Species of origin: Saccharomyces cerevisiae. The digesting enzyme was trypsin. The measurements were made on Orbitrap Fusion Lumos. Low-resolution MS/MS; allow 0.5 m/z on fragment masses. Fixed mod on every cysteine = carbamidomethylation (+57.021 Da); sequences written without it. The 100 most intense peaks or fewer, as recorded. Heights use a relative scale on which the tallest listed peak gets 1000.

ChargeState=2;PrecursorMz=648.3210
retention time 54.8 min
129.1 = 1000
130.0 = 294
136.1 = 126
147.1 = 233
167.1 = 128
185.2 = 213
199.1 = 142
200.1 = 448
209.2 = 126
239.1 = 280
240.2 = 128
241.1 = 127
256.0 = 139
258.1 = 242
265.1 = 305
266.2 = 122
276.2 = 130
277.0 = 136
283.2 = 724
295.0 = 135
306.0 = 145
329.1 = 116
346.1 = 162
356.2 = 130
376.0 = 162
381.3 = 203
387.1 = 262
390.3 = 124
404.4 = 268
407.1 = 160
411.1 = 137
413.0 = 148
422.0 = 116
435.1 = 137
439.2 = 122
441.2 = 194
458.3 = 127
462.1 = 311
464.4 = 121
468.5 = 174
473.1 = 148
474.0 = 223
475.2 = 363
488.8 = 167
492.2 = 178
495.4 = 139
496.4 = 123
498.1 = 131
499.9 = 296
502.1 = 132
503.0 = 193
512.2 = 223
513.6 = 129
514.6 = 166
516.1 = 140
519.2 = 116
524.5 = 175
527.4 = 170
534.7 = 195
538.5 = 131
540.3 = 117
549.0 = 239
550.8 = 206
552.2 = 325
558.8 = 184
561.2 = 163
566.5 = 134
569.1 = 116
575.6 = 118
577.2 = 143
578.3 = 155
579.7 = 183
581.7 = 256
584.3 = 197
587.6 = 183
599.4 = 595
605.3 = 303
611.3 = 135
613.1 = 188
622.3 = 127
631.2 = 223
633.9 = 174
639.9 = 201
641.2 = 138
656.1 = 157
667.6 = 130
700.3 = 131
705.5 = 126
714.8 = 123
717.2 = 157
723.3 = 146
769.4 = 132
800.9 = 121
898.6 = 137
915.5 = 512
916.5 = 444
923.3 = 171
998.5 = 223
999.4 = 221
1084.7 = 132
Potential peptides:
* KAT[Phospho]PTELAQEK - 99%
Modified residues: phosphorylation on T3 | Formula: C52H91N14O22P | Monoisotopic mass: 1294.6170 Da | Precursor error: +8.1 ppm | Backbone bonds with an ion: 6 of 10 | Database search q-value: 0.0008 | Taxon: Saccharomyces cerevisiae
Marked peaks:
129.1 y1-H2O+
147.1 y1+
200.1 b2+
276.2 y2+
283.2 b3-H3PO4+
381.3 b3+
458.3 y4-NH3+ or y8++
462.1 b9-H3PO4++
475.2 y4+
584.3 y10++
599.4 parent-H3PO4++
915.5 y8+
998.5 y9-H3PO4+